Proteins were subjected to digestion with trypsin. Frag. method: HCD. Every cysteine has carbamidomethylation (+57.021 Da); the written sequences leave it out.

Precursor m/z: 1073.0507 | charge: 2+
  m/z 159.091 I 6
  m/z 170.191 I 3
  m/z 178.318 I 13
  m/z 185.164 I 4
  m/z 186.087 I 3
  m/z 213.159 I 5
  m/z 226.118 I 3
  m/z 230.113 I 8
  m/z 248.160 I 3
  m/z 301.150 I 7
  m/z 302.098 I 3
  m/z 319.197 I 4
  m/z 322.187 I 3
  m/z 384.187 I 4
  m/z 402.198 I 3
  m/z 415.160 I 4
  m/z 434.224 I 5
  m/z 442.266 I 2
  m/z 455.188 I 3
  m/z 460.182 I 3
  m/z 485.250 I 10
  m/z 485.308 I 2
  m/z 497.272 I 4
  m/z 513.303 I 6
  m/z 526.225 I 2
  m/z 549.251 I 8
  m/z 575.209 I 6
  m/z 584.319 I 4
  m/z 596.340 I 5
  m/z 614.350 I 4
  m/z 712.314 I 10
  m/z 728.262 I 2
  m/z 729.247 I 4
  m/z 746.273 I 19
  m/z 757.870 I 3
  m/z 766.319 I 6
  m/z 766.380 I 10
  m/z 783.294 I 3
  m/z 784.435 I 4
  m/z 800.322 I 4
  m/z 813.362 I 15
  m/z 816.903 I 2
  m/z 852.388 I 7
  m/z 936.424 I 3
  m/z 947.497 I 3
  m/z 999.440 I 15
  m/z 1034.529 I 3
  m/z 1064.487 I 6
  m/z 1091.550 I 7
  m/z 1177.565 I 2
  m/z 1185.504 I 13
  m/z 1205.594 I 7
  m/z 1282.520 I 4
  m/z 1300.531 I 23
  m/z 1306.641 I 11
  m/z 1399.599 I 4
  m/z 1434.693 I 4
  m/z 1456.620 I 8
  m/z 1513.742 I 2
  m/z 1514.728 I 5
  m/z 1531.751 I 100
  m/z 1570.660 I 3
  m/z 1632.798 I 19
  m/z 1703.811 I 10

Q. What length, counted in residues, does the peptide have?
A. Number of residues: 19.

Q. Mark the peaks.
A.
322.187: y2 +FR
485.250: y3 +Y
584.319: y4 +V
784.435: y6 +SL
947.497: y7 +Y
1034.529: y8 +S
1091.550: y9 +G
1205.594: y10 +N
1306.641: y11 +T
1434.693: y12 +Q
1531.751: y13 +P
766.380: y13 2+
1632.798: y14 +T
816.903: y14 2+
213.159: b2 +LV
442.266: b4 +TQ
513.303: b5 +A
614.350: b6 +T
1513.742: y13-H2O
1514.728: y13-NH3
757.870: y13-NH3 2+
596.340: b6-H2O
185.164: a2
485.308: a5
226.118: internal PQ
230.113: internal TQ
301.150: internal TQA
402.198: internal TQAT

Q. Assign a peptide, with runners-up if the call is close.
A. LVTQATPQTNGSYSLVYFR
Reliability: confident
Probable co-eluting peptide: QGLGSPGDEQLQAVWCSADK, charge 2, m/z 1073.50; its peaks: b2 186.087, y6 766.319, y8 936.424, y9 1064.487, y10 1177.565